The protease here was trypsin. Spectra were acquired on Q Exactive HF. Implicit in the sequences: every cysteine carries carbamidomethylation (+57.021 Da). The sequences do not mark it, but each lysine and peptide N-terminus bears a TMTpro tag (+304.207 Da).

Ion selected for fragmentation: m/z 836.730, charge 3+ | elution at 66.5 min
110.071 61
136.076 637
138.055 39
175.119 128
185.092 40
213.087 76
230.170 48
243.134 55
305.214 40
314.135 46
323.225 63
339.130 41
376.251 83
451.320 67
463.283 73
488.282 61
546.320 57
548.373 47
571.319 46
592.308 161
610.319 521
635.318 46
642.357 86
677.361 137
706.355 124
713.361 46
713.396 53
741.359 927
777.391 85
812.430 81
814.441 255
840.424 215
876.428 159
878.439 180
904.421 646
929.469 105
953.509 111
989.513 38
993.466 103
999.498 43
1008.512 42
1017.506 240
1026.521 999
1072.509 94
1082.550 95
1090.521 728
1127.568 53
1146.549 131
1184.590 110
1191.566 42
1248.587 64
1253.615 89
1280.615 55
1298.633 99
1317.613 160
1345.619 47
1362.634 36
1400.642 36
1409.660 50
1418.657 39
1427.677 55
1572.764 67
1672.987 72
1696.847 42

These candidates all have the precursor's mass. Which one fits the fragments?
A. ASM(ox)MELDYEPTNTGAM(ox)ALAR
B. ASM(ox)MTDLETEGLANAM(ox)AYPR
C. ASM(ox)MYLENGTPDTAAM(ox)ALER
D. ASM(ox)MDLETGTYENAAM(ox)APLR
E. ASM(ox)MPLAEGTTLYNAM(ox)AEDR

Best fit: C

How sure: 0.99
Peak identities: 175.12: y1 | 488.28: y4 | 635.32: y5 | 706.36: y6 | 777.39: y7 | 878.44: y8 | 993.47: y9 | 1090.52: y10 | 1191.57: y11 | 1248.59: y12 | 1362.63: y13 | 376.25: b1 | 463.28: b2 | 610.32: b3 | 741.36: b4 | 904.42: b5 | 1017.51: b6 | 1146.55: b7 | 1317.61: b9 | 1418.66: b10 | 571.32: y5-CH4SO | 642.36: y6-CH4SO | 713.40: y7-CH4SO | 814.44: y8-CH4SO | 929.47: y9-CH4SO | 1026.52: y10-CH4SO | 1072.51: y10-H2O | 1127.57: y11-CH4SO | 1184.59: y12-CH4SO | 1298.63: y13-CH4SO | 1427.68: y14-CH4SO | 546.32: b3-CH4SO | 592.31: b3-H2O | 677.36: b4-CH4SO | 840.42: b5-CH4SO | 953.51: b6-CH4SO | 999.50: b6-H2O | 1082.55: b7-CH4SO | 1253.62: b9-CH4SO | 1400.64: b10-H2O | 713.36: a4 | 876.43: a5 | 989.51: a6 | 185.09: internal PD-CO | 213.09: internal PD | 243.13: internal LE | 314.14: internal TPD | 136.08: Y immonium | 305.21: cleaved tag